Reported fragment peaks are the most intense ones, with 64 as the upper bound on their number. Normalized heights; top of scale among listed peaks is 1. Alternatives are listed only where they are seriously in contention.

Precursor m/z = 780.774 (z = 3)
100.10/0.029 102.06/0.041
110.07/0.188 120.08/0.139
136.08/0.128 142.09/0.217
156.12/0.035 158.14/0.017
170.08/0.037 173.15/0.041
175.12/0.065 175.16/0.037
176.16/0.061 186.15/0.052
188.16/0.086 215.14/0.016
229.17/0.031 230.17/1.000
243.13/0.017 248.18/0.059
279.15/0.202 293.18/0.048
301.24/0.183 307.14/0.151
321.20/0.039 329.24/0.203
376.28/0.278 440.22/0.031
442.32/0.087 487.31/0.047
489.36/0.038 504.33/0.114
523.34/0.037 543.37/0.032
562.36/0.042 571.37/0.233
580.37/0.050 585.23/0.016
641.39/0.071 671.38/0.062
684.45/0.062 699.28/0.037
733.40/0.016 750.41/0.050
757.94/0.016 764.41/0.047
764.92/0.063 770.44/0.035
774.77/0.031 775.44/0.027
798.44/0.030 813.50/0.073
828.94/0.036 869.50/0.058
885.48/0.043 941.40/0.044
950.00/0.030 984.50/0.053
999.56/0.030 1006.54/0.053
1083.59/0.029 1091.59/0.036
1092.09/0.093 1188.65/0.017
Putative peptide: (tmt)-VLELEGEK(tmt)GEW(diox)GFK(tmt)
Match probability: 0.90
Modified residues: a TMT 6/10/11-plex tag on the N-terminus, a TMT 6/10/11-plex tag on K8, dioxidation on W11 and a TMT 6/10/11-plex tag on K14
Molecular formula: C99[13C]12H173N20[15N]3O31
Calculated monoisotopic mass: 2339.2981 Da
Matched intensity: 56%
Bond coverage: 11 of 13
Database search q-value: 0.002
Source protein: COP9 signalosome complex subunit 2 (Cops2, P61202)
Explained peaks: 376.28 is y1, 523.34 is y2, 580.37 is y3, 798.44 is y4, 984.50 is y6, 671.38 is y7^2, 764.41 is y9^2, 828.94 is y10^2, 885.48 is y11^2, 950.00 is y12^2, 1006.54 is y13^2, 329.24 is b1, 442.32 is b2, 571.37 is b3, 684.45 is b4, 813.50 is b5, 999.56 is b7, 562.36 is y3-H2O, 301.24 is a1, 543.37 is a3, 774.77 is p-H2O^3, 102.06 is imm. E, 120.08 is imm. F, 230.17 is cleaved tag, 764.92 is y9^2 isotope

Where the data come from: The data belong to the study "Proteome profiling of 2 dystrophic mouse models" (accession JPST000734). Origin (species): Mus musculus. Proteome profiling of tibialis anterior muscle from wild-type C57BL/6 mice and two dystrophin-deficient Duchenne muscular dystrophy models (mdx and mdx52) at three ages, with three mice per group. Each age was analysed as one TMT10 set containing all three genotypes, then fractionated by peptide isoelectric focusing. The peptides come from proteins digested with trypsin. Mass spectrometer: Q Exactive. Fragmentation method: HCD.